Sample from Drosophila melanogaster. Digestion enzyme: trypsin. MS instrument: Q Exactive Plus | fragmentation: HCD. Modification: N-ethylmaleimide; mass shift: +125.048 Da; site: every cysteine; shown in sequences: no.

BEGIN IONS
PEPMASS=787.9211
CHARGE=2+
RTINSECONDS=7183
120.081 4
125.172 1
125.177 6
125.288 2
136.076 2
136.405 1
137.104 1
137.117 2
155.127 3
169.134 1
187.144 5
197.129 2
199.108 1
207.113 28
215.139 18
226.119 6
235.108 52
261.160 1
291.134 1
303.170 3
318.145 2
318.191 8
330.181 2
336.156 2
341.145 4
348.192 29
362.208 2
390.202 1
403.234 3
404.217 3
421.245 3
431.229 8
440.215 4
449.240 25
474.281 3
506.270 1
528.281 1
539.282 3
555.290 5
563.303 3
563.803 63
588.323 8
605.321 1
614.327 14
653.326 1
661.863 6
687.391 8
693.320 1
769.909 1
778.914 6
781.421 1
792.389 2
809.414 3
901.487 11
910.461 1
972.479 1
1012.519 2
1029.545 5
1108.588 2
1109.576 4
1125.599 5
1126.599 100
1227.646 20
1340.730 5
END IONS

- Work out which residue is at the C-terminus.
  The residue is lysine (K).

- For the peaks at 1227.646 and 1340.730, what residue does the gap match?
  The spacing comes out at 113.084. That corresponds to leucine or isoleucine (L/I), residue mass 113.084.

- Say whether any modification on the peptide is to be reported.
  Affirmative: a heavy SILAC label on K14.

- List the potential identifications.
  1. SFLTPQDVVNGVYK[Label:13C(6)15N(2)]: 0.99

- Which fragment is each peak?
  155.127: y1 +K[Label:13C(6)15N(2)], 318.191: y2 +Y, 474.281: y4 +GV, 588.323: y5 +N, 687.391: y6 +V, 901.487: y8 +DV, 1029.545: y9 +Q, 1126.599: y10 +P, 563.803: y10++, 1227.646: y11 +T, 614.327: y11++, 1340.730: y12 +L, 235.108: b2 +SF, 348.192: b3 +L, 449.240: b4 +T, 137.117: y1-H2O, 1012.519: y9-NH3, 506.270: y9-H2O++, 1108.588: y10-H2O, 1109.576: y10-NH3, 555.290: y10-NH3++, 605.321: y11-H2O++, 661.863: y12-H2O++, 330.181: b3-H2O, 431.229: b4-H2O, 528.281: b5-H2O, 207.113: a2, 421.245: a4, 778.914: precursor-H2O++, 187.144: LT-CO internal, 197.129: LT-H2O internal, 199.108: TP internal, 215.139: LT internal, 226.119: PQ internal, 261.160: FL internal, 341.145: PQD internal, 362.208: FLT internal, 440.215: PQDV internal, 539.282: PQDVV internal, 653.326: PQDVVN internal, 120.081: imm. F, 136.076: imm. Y

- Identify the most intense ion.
  mz=1126.599; ion=y10; description=the last 10 residues (PQDVVNGVYK), charge 1+

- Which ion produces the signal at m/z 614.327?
  m/z 614.327 is labelled y11++, which refers to the last 11 residues (TPQDVVNGVYK), charge 2+.